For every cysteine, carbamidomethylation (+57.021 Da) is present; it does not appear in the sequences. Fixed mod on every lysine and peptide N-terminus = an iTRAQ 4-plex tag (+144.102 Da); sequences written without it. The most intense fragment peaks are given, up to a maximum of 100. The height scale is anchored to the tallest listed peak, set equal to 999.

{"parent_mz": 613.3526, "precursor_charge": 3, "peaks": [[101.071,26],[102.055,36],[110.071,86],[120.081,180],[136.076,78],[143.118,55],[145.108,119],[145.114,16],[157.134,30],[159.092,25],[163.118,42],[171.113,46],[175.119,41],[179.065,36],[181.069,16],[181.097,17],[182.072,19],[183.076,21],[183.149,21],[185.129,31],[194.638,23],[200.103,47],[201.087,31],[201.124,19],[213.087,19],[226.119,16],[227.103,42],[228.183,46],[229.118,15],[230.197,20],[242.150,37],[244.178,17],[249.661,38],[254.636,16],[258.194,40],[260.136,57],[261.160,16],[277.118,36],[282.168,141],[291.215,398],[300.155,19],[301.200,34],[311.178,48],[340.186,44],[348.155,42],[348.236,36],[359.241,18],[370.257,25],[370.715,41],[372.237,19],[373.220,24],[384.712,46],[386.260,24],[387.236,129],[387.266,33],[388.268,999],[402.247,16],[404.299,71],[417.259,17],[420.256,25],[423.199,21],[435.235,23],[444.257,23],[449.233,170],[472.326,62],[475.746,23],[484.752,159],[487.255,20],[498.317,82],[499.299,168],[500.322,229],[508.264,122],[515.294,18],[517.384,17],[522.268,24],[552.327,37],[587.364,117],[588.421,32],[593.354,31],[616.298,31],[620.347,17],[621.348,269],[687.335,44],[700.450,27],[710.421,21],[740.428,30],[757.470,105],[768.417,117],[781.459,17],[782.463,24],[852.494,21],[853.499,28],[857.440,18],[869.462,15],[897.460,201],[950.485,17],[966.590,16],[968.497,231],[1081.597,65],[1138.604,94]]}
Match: HPELFEALGIAQPK, high, 99%
Mods: only the fixed ones | Molecular formula: C80[13C]6H136N20[15N]2O22 | Monoisotopic mass: 1837.0342 Da | Explained intensity: 72% | Bonds covered: 11 of 13 | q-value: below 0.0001 | Species: Mus musculus | Observed mass: 1837.036 Da | Order not shown by the fragments: P2-E3, A11-Q12
Peak annotations:
101.071  imm(Q)
102.055  imm(E)
110.071  imm(H)
120.081  imm(F)
143.118  LG-CO internal
145.108  intact tag
157.134  AL-CO internal
171.113  LG internal
183.076  EA-H2O internal
185.129  AL internal
194.638  y2^2
200.103  AQ internal
201.087  EA internal
226.119  QP internal
227.103  PE internal
242.150  ALG internal
254.636  b3^2
261.160  LF internal
277.118  FE internal
282.168  b1
291.215  y1
311.178  b4^2
340.186  PEL internal
348.155  FEA internal
370.257  y2-H2O
384.712  b5^2
388.268  y2
449.233  b6^2
475.746  b7-H2O^2
484.752  b7^2
487.255  PELF internal
498.317  y3-H2O
499.299  y3-NH3
508.264  b3
587.364  y4
593.354  a4
616.298  PELFE internal
621.348  b4
687.335  PELFEA internal
700.450  y5
757.470  y6
768.417  b5
869.462  a6
897.460  b6
950.485  b7-H2O
968.497  b7
1138.604  b9

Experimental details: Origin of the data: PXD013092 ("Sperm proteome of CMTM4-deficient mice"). The sample under study is from Mus musculus. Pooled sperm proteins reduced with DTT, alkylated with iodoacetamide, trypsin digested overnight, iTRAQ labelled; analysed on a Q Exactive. Recorded for this sample: material: sperm; itraq mix: Cmtm4 knockout and wild type. Digestion enzyme: trypsin. The instrument in this experiment was Q Exactive.